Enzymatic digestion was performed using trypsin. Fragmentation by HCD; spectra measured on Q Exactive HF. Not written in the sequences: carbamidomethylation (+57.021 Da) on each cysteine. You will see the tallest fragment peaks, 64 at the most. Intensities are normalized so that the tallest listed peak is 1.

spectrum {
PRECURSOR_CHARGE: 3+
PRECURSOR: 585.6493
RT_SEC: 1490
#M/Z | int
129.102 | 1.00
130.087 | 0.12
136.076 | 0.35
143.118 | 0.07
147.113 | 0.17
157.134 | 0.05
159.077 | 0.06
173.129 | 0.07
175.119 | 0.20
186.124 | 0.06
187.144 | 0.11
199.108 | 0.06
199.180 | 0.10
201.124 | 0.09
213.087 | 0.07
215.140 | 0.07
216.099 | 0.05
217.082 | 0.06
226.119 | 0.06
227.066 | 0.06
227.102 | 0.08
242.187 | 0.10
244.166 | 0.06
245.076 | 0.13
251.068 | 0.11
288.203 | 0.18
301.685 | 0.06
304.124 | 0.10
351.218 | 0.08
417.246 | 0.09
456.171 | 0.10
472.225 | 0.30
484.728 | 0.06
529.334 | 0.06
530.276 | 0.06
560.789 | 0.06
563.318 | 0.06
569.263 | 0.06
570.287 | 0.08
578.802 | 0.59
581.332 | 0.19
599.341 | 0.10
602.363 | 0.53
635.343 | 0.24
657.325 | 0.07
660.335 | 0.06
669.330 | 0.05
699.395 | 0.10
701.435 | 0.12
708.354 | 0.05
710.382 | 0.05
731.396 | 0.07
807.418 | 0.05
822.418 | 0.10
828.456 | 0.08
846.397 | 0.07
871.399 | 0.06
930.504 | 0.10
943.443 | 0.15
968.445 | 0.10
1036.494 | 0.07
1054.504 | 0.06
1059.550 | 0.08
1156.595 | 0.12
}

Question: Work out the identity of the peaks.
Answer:
mz,ion
175.119,y(1)
186.124,int. GK
199.108,int. PE-CO
217.082,a(2)
227.066,b(2)-H2O
227.102,int. PE
242.187,int. LK
245.076,b(2)
288.203,y(2)
301.685,y(5)++
351.218,y(6)++
417.246,y(3)
456.171,int. PEND
530.276,y(9)++
570.287,y(10)-NH3++
578.802,y(10)++
581.332,b(5)-H2O
599.341,b(5)
602.363,y(5)
635.343,y(11)++
699.395,y(12)++
701.435,y(6)
807.418,b(7)-H2O
930.504,y(8)
1036.494,b(9)-H2O
1054.504,b(9)
1059.550,y(9)
1156.595,y(10)

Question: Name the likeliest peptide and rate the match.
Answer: EDLKLPENDVGKEIR 99%

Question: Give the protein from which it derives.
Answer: Eukaryotic translation initiation factor 5A (pdam_00014600, A0A3M6UHA6, Pocillopora damicornis), residues 111 to 125 (shared; other genes: 1).